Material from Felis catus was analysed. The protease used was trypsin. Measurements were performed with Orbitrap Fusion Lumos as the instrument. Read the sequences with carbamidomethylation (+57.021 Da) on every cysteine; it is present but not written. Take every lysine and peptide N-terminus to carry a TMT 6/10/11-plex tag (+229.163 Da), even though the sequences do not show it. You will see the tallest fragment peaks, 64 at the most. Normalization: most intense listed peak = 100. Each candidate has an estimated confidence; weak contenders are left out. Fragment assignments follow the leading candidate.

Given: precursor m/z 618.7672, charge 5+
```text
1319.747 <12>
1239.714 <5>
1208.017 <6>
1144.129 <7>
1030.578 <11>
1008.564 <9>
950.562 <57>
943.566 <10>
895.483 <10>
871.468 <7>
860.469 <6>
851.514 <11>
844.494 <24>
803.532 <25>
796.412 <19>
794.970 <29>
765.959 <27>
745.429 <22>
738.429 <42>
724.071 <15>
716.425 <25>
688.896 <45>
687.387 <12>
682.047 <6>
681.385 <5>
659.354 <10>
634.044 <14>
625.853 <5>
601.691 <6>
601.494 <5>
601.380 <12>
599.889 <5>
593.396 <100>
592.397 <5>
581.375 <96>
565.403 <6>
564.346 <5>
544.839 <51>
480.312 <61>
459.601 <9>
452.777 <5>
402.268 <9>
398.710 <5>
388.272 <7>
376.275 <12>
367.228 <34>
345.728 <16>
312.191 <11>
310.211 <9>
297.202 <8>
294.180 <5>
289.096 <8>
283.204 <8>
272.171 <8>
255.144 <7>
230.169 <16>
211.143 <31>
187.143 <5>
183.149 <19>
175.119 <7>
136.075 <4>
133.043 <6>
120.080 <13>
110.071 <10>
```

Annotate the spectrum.
175.119 = y1 +R, 272.171 = y2 +P, 581.375 = y5 +PLV, 1239.714 = y9, 688.896 = y10²⁺ +H, 459.601 = y10³⁺, 738.429 = y11²⁺ +V, 794.970 = y12²⁺ +I, 851.514 = y13²⁺ +L, 601.691 = y14³⁺ +T, 950.562 = y15²⁺ +P, 634.044 = y15³⁺, 1030.578 = y16²⁺ +C, 687.387 = y16³⁺, 367.228 = b1 +H, 480.312 = b2 +L, 593.396 = b3 +L, 297.202 = b3²⁺, 345.728 = b4²⁺ +P, 803.532 = b5 +L, 402.268 = b5²⁺, 255.144 = y2-NH3, 564.346 = y5-NH3, 565.403 = a3, 183.149 = internal LP-CO, 211.143 = internal LP, 289.096 = internal QC, 294.180 = internal PTL-H2O, 310.211 = internal PLV, 312.191 = internal PTL, 659.354 = internal GEKD, 681.385 = internal HGEK, 110.071 = imm. H, 133.043 = imm. C(cam), 230.169 = intact tag

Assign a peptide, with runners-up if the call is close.
HLLPLVQCPTLIVHGEKDPLVPR (99%)

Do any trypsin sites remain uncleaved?
It contains 1, located after K17.

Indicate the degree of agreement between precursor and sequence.
We calculate m/z 618.7671, so the error is +0.2 ppm.

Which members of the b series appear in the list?
b1, b2, b3, b4 and b5.